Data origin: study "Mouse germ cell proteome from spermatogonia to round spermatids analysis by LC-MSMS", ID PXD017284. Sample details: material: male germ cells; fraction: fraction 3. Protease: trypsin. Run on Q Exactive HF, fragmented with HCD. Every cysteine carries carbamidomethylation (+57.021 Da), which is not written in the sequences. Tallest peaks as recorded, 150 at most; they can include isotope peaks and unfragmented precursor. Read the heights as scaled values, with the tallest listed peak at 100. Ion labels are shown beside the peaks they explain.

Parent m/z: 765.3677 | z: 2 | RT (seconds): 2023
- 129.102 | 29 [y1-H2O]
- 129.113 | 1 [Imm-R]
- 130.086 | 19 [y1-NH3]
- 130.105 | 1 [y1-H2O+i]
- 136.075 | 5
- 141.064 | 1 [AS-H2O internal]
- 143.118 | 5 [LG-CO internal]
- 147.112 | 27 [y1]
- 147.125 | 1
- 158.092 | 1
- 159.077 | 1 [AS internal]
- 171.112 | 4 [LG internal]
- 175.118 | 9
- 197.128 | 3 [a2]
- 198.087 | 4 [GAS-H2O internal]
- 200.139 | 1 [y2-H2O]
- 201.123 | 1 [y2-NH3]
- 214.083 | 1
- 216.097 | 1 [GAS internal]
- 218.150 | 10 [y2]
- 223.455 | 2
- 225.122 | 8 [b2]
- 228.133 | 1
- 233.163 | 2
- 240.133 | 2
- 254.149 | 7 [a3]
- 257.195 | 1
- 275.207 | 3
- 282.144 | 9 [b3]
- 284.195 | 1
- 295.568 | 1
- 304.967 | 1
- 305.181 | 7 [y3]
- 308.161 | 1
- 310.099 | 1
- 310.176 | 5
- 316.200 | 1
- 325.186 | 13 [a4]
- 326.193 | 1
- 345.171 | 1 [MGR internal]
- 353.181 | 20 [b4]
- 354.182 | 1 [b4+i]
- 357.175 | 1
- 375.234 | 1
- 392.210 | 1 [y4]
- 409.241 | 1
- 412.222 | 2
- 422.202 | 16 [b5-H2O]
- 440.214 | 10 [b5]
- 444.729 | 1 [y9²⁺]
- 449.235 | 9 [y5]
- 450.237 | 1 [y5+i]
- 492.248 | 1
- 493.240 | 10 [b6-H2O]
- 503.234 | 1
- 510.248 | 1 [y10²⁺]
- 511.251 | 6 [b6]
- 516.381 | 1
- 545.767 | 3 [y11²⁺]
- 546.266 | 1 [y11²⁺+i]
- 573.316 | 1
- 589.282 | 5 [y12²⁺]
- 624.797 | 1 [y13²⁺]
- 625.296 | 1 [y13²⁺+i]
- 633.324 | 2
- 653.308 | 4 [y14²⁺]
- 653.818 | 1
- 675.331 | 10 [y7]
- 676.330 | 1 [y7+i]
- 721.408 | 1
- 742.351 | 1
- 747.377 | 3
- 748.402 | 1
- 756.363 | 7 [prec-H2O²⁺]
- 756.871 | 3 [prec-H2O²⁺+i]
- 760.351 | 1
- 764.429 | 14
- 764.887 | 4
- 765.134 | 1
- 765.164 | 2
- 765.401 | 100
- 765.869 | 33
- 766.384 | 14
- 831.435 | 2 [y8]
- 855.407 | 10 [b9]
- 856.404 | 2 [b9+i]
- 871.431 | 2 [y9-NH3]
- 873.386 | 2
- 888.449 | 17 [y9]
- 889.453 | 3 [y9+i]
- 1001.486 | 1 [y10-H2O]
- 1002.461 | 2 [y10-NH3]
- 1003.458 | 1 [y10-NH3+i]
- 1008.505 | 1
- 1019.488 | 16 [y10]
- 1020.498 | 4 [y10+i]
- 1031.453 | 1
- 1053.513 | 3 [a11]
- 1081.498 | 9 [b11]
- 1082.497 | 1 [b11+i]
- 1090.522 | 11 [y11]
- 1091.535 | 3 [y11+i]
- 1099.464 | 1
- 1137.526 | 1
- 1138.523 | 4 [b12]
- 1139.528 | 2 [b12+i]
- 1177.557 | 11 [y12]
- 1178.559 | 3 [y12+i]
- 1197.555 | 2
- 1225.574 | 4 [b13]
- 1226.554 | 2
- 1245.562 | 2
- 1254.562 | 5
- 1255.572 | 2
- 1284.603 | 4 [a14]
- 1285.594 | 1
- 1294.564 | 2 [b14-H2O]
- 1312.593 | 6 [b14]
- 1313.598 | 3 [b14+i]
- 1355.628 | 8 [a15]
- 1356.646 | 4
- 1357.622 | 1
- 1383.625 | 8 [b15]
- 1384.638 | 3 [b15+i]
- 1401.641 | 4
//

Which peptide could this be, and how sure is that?
[Gln->pyro-Glu]-QLGASAMGRPEGSSAK
Conf.: 0.99

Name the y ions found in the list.
y1, y2, y3, y4, y5, y7, y8, y9, y10, y11, y12, y13 and y14.

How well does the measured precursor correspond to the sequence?
That is an error of -6.2 ppm, since the calculated m/z is 765.3725.